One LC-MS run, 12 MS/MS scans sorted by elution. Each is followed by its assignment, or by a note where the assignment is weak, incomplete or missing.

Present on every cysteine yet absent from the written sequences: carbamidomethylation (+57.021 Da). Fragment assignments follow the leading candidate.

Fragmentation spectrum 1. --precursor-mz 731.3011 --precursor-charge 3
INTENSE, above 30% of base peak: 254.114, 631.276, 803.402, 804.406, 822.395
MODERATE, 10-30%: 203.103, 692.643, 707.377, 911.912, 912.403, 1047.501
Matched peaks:
203.103: b2
707.377: y7
822.395: y8
911.912: y17^2
Best candidate: TTS[+79.9663]MDKNNSSSHDSSSGTLR
Probability: 30%
Next best: TTSMDKNNSS[+79.9663]SHDSSSGTLR, probability 10%; TTSMDKNNS[+79.9663]SSHDSSSGTLR, probability 10%; TTSMDKNNSSS[+79.9663]HDSSSGTLR, probability 10%
Too few site-determining ions to place the modification firmly.
Measured neutral mass: 2190.881 Da

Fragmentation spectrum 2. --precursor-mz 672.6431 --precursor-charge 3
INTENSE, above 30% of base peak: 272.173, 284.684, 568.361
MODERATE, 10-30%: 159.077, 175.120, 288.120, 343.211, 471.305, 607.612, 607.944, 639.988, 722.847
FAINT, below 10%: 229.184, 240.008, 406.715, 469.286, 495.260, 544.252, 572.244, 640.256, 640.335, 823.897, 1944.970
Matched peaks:
159.077: b2
175.120: y1
272.173: y2
288.120: b3
469.286: y4-H3PO4
544.252: a5
572.244: b5
639.988: precursor-H3PO4^3
722.847: y13^2
823.897: b16-H3PO4^2
Best candidate: SAEFHSSSNSSSLKKS[+79.9663]PR
Probability: 85%
Modified residues: phosphorylation on S16 | Elemental formula: C80H131N26O33P | Protein match: Protein pad-1 (pad-1, Q9XW10) | Measured neutral mass: 2014.907 Da | Residues whose order the peaks leave open: S1-A2, F4-H5, S6-S16

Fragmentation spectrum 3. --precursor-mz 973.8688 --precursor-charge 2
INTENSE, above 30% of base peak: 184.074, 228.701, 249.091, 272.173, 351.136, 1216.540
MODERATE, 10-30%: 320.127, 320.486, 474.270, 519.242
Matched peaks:
249.091: b2
272.173: y2
320.127: b3
474.270: y4
1216.540: y11
Best candidate: TM[+15.9949]AES[+79.9663]DPENESADTTPR
Probability: 90%
Modified residues: oxidation on M2 and phosphorylation on S5 | Elemental formula: C72H116N21O38PS | Protein match: Phosphoinositide phospholipase C (pll-1, Q8IA76) | Measured neutral mass: 1945.723 Da | Residues whose order the peaks leave open: T1-M2, E4-D6, P7-D13, P16-R17

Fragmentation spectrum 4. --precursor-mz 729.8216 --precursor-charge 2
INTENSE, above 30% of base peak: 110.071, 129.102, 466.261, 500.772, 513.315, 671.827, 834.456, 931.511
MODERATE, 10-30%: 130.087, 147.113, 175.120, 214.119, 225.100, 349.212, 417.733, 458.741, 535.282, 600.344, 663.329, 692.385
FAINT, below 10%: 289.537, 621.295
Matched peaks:
110.071: H immonium
175.120: y1
225.100: internal HS
417.733: y7^2
466.261: y8^2
500.772: y9-H3PO4^2
513.315: y4
600.344: y5
834.456: y7
931.511: y8
Best candidate: TDGSS[+79.9663]PPHSPQLR
Probability: 80%
Next best: T[+79.9663]DGSSPPHSPQLR, probability 15%
Too few site-determining ions to place the modification firmly.
Protein match: Phosphofurin acidic cluster sorting protein 2 (pacs-1, Q95QA3) | Measured neutral mass: 1457.629 Da

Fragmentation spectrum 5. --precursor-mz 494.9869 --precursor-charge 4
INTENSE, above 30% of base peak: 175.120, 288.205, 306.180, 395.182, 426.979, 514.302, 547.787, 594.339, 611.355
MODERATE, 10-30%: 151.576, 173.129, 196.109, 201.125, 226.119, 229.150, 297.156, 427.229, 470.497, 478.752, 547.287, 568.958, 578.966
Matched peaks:
175.120: y1
306.180: y5^2
470.497: precursor-H3PO4^4
478.752: y8^2
514.302: y4
547.287: y9^2
611.355: y5
Best candidate: SSSKES[+79.9663]VVHCGKPPLER
Probability: 25%
Next best: SSS[+79.9663]KESVVHCGKPPLER, probability 20%; SS[+79.9663]SKESVVHCGKPPLER, probability 20%; S[+79.9663]SSKESVVHCGKPPLER, probability 20%
Too few site-determining ions to place the modification firmly.
Protein match: Copine family protein 2 (cpna-2, Q09221) | Measured neutral mass: 1975.918 Da

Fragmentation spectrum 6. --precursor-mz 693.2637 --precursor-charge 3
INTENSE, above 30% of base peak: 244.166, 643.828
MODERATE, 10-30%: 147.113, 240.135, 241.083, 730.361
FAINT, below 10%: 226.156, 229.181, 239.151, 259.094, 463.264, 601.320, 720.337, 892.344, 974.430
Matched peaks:
147.113: y1
226.156: y2-H2O
239.151: b2-H2O
240.135: b2-NH3
241.083: internal EE-H2O
244.166: y2
259.094: internal EE
601.320: y5
730.361: y6
974.430: y8
Best candidate: KQYDS[+79.9663]DGDDDEEEEVPK
Probability: 70%
Next best: KQY[+79.9663]DSDGDDDEEEEVPK, probability 20%
Too few site-determining ions to place the modification firmly.
Protein match: Nucleolin homolog 1 (nucl-1, O45181) | Measured neutral mass: 2076.769 Da

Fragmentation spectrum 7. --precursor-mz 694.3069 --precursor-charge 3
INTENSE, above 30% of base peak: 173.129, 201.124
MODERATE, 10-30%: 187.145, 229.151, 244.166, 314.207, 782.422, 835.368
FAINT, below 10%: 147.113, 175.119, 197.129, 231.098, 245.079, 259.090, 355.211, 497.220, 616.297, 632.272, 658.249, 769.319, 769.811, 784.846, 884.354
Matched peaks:
147.113: y1
173.129: a2
201.124: b2
231.098: internal TE
245.079: internal DE
314.207: b3
355.211: y3
769.319: y14^2
782.422: y7
784.846: y15-H3PO4^2
835.368: y16-H3PO4^2
884.354: y16^2
Best candidate: SILTEGDEGSET[+79.9663]PKSDAHK
Probability: 60%
Next best: SILTEGDEGS[+79.9663]ETPKSDAHK, probability 25%
Too few site-determining ions to place the modification firmly.
Protein match: MFS domain-containing protein (mct-4, H2L0E6) | Measured neutral mass: 2079.899 Da

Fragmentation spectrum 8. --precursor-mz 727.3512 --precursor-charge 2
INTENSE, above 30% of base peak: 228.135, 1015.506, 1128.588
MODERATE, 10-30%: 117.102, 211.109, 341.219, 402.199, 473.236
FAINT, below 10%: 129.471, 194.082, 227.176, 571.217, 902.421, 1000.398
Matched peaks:
211.109: b2-NH3
227.176: internal IL
228.135: b2
341.219: b3
402.199: y4-H3PO4
473.236: y5-H3PO4
571.217: y5
902.421: y9-H3PO4
1000.398: y9
1015.506: y10-H3PO4
1128.588: y11-H3PO4
Best candidate: VQILENSVAGS[+79.9663]EK
Probability: 90%
Modified residues: phosphorylation on S11 | Elemental formula: C58H101N16O25P | Protein match: Uncharacterized helicase C28H8.3 (C28H8.3, Q09475) | Measured neutral mass: 1452.688 Da | Residues whose order the peaks leave open: V1-Q2, E5-V8, A9-K13

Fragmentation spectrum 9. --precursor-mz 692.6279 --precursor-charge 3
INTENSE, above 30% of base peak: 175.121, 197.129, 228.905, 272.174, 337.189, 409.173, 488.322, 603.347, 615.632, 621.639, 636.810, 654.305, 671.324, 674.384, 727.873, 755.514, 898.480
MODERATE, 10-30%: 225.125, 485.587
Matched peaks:
175.121: y1
225.125: b2-NH3
488.322: y4
603.347: y5
636.810: y12^2
671.324: y13-H3PO4^2
674.384: y6
727.873: y14-H3PO4^2
898.480: y8
Best candidate: QLS[+79.9663]DLS[+79.9663]SSAESHADTVIR
Probability: 60%
Next best: QLS[+79.9663]DLSS[+79.9663]SAESHADTVIR, probability 15%; QLS[+79.9663]DLSSS[+79.9663]AESHADTVIR, probability 10%
Too few site-determining ions to place the modification firmly.
Protein match: AO13 ankyrin (unc-44, Q17343) | Measured neutral mass: 2074.862 Da

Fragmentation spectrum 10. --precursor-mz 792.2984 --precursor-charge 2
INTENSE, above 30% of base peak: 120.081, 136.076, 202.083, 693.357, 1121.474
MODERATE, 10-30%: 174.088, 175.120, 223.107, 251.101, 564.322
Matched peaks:
120.081: F immonium
136.076: Y immonium
174.088: a2
175.120: y1
202.083: b2
223.107: internal SY-CO
251.101: internal SY
564.322: y4
693.357: y5
1121.474: y9-H3PO4
Best candidate: NSYDS[+79.9663]DEEEFLR
Probability: 90%
Modified residues: phosphorylation on S5 | Elemental formula: C63H91N16O30P | Protein match: X chromosome NonDisjunction factor (xnd-1, O45134) | Measured neutral mass: 1582.582 Da | Residues whose order the peaks leave open: N1-S2, Y3-E7, E9-L11

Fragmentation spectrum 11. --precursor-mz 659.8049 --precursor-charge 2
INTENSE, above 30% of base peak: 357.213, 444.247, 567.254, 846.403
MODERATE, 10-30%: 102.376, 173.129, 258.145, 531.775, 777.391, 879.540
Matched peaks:
173.129: a2
258.145: y3-H3PO4
357.213: y4-H3PO4
444.247: y5-H3PO4
567.254: b5
777.391: b7
846.403: b8-H2O
Best candidate: SLNHDPLSVS[+79.9663]GI
Probability: 65%
Next best: SLNHDPLS[+79.9663]VSGI, probability 25%
Too few site-determining ions to place the modification firmly.
Protein match: Calcium-transporting ATPase (pmr-1, G5EDU1) | Measured neutral mass: 1317.595 Da

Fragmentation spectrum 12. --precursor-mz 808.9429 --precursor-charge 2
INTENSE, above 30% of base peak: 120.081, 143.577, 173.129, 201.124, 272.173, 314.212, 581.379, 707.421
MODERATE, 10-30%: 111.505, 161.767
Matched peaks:
173.129: a2
201.124: b2
272.173: y2
314.212: b3
581.379: y5
707.421: y7-H3PO4
Best candidate: TVLAQSLVGS[+79.9663]PVLPR
Probability: 90%
Modified residues: phosphorylation on S10 | Elemental formula: C69H122N19O23P | Protein match: Rho GTPase-activating protein syd-1 (syd-1, Q86NH1) | Measured neutral mass: 1615.871 Da | Residues whose order the peaks leave open: T1-V2, A4-S10, P11-L13, P14-R15

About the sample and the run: Sample source (organism): Caenorhabditis elegans. The study asks how C. elegans encodes a learned salt concentration, and seeks neuronal targets of the kinase PKC-1. Neuron-specific proteins were biotinylated by pan-neuronal TurboID and enriched with streptavidin. Total and phosphopeptide profiles were then compared between pkc-1 loss-of-function mutants and worms expressing gain-of-function pkc-1 pan-neuronally, in triplicate. The sample: material: whole animals, neuronal proteins labelled by TurboID; genotype: pan-neuronal pkc-1(A160E) gain of function; pan-neuronal TurboID; time: young adult; extract: streptavidin-enriched proteins, phosphopeptides. Proteolysis: trypsin. Precursors were fragmented using HCD; instrument: Q Exactive HF.